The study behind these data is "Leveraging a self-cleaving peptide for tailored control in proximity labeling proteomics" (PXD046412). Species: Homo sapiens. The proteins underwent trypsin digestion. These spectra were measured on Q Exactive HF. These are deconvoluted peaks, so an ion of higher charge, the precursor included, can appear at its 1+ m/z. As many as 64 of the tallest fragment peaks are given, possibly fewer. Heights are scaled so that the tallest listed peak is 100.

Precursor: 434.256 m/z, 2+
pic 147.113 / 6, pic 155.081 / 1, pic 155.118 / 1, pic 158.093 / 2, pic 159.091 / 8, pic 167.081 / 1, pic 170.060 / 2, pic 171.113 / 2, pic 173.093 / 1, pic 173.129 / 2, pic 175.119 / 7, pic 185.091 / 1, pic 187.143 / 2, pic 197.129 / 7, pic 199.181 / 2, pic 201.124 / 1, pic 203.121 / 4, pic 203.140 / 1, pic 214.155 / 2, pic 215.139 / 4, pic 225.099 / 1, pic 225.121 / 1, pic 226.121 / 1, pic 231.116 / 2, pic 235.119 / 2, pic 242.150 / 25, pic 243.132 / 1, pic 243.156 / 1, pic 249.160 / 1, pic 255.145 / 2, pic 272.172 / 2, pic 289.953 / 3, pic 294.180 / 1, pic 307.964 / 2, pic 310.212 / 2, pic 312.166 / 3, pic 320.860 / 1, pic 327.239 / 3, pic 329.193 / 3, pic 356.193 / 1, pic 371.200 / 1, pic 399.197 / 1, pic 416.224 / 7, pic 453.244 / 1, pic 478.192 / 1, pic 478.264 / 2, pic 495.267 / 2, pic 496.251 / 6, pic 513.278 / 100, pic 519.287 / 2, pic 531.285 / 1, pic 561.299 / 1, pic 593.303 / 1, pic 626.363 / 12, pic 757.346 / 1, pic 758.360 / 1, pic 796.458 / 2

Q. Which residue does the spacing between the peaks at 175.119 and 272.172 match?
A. Difference 97.053, in line with proline (P) (residue mass 97.053).

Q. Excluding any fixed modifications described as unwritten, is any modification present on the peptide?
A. The answer is no.

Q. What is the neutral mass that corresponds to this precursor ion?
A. Evaluating 2 × (m/z − 1.00728) gives 866.497 Da.

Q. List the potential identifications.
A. AGLLPSGPR
How sure: confident

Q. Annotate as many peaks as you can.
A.
- 155.081: int. GP
- 158.093: y1-NH3
- 167.081: int. PS-H2O
- 171.113: int. GL
- 175.119: y1
- 185.091: int. PS
- 214.155: a3
- 242.150: b3
- 255.145: y2-NH3
- 272.172: y2
- 312.166: y3-NH3
- 329.193: y3
- 399.197: y4-NH3
- 416.224: y4
- 495.267: y5-H2O
- 496.251: y5-NH3
- 513.278: y5
- 626.363: y6

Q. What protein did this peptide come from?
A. NADPH:adrenodoxin oxidoreductase, mitochondrial (FDXR, P22570), residues 427 to 435.